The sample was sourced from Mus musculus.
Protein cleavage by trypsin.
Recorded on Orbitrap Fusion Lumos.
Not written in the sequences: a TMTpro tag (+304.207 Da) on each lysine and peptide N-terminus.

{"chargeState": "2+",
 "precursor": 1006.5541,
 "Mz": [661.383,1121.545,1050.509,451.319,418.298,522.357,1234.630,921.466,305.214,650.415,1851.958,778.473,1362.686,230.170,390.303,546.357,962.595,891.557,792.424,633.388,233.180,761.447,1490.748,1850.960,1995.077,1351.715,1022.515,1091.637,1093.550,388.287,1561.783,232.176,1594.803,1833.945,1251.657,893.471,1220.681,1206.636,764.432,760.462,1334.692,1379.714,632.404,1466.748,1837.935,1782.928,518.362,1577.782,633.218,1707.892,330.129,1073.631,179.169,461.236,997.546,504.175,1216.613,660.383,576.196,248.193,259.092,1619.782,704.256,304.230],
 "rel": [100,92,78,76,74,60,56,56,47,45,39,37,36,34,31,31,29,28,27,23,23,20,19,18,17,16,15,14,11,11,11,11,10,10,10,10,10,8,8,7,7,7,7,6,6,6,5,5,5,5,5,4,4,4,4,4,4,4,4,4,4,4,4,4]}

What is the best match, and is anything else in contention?
LQDMEEALQQAK
Posterior probability: 99%

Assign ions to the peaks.
- int. EE, 259.092
- whole tag, 305.214
- int. EEA, 330.129
- a1+, 390.303
- b1+, 418.298
- y1+, 451.319
- int. QDME, 504.175
- a2+, 518.362
- y2+, 522.357
- b2+, 546.357
- y3-H2O+, 632.404
- a3+, 633.388
- y3+, 650.415
- b3+, 661.383
- y4-H2O+, 760.462
- y4-NH3+, 761.447
- a4+, 764.432
- y4+, 778.473
- b4+, 792.424
- y5+, 891.557
- a5+, 893.471
- b5+, 921.466
- y6+, 962.595
- precursor-H2O++, 997.546
- a6+, 1022.515
- b6+, 1050.509
- y7-H2O+, 1073.631
- y7+, 1091.637
- a7+, 1093.550
- b7+, 1121.545
- a8+, 1206.636
- b8-H2O+, 1216.613
- y8+, 1220.681
- b8+, 1234.630
- y9-NH3+, 1334.692
- y9+, 1351.715
- b9+, 1362.686
- y10+, 1466.748
- b10+, 1490.748
- b11+, 1561.783
- y11-NH3+, 1577.782
- y11+, 1594.803